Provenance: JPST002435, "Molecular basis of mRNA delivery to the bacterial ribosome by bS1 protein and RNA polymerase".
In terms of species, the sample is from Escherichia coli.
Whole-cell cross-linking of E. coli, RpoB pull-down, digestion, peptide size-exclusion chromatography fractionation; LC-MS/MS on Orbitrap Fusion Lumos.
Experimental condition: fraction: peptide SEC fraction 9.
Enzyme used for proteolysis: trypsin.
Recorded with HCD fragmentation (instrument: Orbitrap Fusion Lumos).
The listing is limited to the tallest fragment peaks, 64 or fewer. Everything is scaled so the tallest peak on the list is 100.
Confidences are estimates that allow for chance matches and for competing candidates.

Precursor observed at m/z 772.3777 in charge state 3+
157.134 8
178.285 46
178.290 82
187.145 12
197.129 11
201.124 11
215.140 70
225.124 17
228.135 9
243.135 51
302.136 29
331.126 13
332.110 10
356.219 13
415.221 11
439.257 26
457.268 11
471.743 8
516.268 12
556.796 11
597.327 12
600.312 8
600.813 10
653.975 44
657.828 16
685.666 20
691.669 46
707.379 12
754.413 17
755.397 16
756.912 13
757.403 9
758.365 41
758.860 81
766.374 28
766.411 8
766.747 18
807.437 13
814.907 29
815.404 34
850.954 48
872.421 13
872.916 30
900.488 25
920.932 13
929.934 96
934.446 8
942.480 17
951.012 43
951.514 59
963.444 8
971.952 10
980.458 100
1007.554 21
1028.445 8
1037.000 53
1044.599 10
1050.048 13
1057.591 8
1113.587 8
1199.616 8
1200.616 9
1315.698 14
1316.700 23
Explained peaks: IS internal at 201.124 | a2 at 215.140 | b2-H2O at 225.124 | GLG internal at 228.135 | b2 at 243.135 | TND internal at 331.126 | b3 at 356.219 | b4-H2O at 439.257 | b4 at 457.268 | y9++ at 471.743 | y11++ at 556.796 | y12++ at 600.312 | y12++ isotope at 600.813 | y19+++ at 653.975 | y13++ at 657.828 | y20+++ at 691.669 | y7 at 757.403 | y15++ at 758.860 | precursor-H2O+++ at 766.374 | y16++ at 815.404 | y17++ at 872.916 | y18-H2O++ at 920.932 | y18++ at 929.934 | y9 at 942.480 | y19-NH3++ at 971.952 | y19++ at 980.458 | y20++ at 1037.000 | y12 at 1199.616 | y12 isotope at 1200.616
Interpretation: EILTNDISDN(+0.98)SGLGQHTTTAAR, probability 75%; EILTN(+0.98)DISDNSGLGQHTTTAAR, probability 20%
Protein: Small ribosomal subunit biogenesis GTPase RsgA (rsgA, P39286) | Position in protein: 233-254 | Precursor neutral mass: 2314.111 Da